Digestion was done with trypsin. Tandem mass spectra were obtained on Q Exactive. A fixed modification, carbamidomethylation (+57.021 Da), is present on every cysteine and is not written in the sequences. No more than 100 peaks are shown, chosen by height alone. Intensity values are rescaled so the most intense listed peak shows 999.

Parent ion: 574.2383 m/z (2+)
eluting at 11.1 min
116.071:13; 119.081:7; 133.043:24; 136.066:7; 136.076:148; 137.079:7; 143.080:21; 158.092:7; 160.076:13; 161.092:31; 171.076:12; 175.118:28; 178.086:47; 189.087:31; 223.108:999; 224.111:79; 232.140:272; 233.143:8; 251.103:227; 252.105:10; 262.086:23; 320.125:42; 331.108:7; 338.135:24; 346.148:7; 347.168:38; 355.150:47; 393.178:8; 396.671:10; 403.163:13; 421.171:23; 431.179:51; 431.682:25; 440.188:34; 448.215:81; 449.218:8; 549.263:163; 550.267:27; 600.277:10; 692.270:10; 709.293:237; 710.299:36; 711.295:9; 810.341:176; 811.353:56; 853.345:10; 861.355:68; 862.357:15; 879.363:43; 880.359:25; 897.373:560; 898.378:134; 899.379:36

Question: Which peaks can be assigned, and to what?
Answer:
- y1 +R, 175.118
- y2 +G, 232.140
- y3 +D, 347.168
- y4 +T, 448.215
- y5 +T, 549.263
- y6 +C, 709.293
- y6++, 355.150
- y7 +T, 810.341
- y8 +S, 897.373
- b2 +SY, 251.103
- b3 +S, 338.135
- y1-NH3, 158.092
- y6-NH3, 692.270
- y6-H2O++, 346.148
- y7-H2O++, 396.671
- y8-H2O, 879.363
- y8-H2O++, 440.188
- b3-H2O, 320.125
- b4-H2O, 421.171
- a2, 223.108
- ST-CO internal, 161.092
- ST-H2O internal, 171.076
- ST internal, 189.087
- TC internal, 262.086
- C(cam) immonium, 133.043
- Y immonium, 136.076
- Y immonium iso1, 137.079
- a2 iso1, 224.111
- y2 iso1, 233.143
- b2 iso1, 252.105
- y4 iso1, 449.218
- y5 iso1, 550.267
- y6 iso1, 710.299
- y8-H2O iso1, 880.359
- y8 iso1, 898.378
- y8 iso2, 899.379

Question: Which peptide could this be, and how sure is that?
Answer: SYSTCTTDGR
Match confidence: almost certain, 99%

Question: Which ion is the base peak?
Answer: Ion a2 is the peak at m/z 223.108: the first 2 residues (SY), charge 1+, minus CO.

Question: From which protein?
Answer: Matrix metalloproteinase-9 (MMP9, O18733), residues 298 to 307; the same sequence is also encoded elsewhere (other genes: 2).

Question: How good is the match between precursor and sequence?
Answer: The error is +0.8 ppm relative to the theoretical m/z of 574.2379.